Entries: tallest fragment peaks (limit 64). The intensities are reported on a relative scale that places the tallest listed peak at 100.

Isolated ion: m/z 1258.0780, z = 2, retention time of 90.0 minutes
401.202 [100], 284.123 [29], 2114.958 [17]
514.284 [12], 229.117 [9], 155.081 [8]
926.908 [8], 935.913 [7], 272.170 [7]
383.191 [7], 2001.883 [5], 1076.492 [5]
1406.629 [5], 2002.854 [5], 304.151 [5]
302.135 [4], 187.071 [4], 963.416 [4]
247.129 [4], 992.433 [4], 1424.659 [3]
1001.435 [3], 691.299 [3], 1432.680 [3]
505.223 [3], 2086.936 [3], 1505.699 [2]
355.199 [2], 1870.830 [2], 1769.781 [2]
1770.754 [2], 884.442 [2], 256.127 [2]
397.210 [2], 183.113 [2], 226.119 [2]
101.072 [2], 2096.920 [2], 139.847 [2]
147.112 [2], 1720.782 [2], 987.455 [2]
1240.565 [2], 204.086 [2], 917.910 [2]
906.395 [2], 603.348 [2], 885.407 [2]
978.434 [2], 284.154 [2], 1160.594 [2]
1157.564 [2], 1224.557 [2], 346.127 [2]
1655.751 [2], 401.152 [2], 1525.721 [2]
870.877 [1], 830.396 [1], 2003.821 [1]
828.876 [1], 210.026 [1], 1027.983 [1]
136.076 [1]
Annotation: 101.072 (Imm-Q); 136.076 (Imm-Y); 147.112 (y1); 187.071 (b2); 505.223 (y5); 691.299 (y6); 906.395 (y8); 963.416 (y9); 992.433 (b10-H2O); 1076.492 (y10); 1157.564 (y11-H2O); 1406.629 (y13); 1505.699 (y14); 1720.782 (y16)
Candidates:
  ADGTYSSLSQVC[+57.0215]AVLGSQWGDEGK - 90%
Modified residues: carbamidomethylation on C12
Calculated mass: 2514.1333 Da
Precursor mass error: +3.2 ppm
From protein: Adenylosuccinate synthetase, chloroplastic (PURA, A0A176VFQ6)
Residues: 86-109
Taxon: Marchantia polymorpha
Order not shown by the fragments: A1-D2, G3-L8, S9-Q10, C12-V14, S17-Q18, G20-G23

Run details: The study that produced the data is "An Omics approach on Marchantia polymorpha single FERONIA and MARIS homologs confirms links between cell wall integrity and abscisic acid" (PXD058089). The sample analysed here came from Marchantia polymorpha. Digestion was done with trypsin. Spectra from Q Exactive Plus, fragmentation method HCD.